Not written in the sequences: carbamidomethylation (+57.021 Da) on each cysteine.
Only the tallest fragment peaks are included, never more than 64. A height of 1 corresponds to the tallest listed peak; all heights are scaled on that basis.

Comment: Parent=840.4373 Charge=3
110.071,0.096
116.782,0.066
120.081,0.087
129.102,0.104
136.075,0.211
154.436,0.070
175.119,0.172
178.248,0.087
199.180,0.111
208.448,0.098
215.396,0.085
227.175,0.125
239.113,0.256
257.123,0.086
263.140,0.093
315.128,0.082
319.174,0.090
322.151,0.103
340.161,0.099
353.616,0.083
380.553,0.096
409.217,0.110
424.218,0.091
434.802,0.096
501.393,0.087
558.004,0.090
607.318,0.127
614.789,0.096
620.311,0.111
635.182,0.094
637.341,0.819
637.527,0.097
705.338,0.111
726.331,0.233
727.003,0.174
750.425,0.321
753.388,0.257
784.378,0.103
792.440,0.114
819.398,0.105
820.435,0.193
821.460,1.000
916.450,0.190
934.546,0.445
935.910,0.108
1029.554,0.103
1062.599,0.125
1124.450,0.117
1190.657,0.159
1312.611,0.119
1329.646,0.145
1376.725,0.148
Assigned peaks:
y1 175.119
y5 637.341
y5++ 319.174
y6 750.425
y7 821.460
y8 934.546
y9 1062.599
y10 1190.657
y12 1376.725
b2 239.113
b3 340.161
b7 753.388
b8 916.450
b12 1329.646
y5-NH3 620.311
b3-H2O 322.151
b6-H2O 607.318
b12-NH3 1312.611
b14-H2O++ 784.378
int(QQ) 257.123
int(GEQ) 315.128
H immonium 110.071
Y immonium 136.075
First choice: THTLTAQYLNGEQQIALPEVHR
Probability correct: 99%
Lower-ranked matches: none
Theoretical neutral mass: 2518.2928 Da
Precursor error: -1.1 ppm
Intensity explained: 63%
Neutral mass: 2518.290 Da
Order not fixed by the main ion series: T1-H2, L4-Q7, L9-N10, G11-E12, P18-H21

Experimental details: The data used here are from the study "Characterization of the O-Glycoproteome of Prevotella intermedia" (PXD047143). Organism of origin: Prevotella intermedia ATCC 25611 = DSM 20706. Protease used: trypsin. MS used: Orbitrap Fusion Lumos.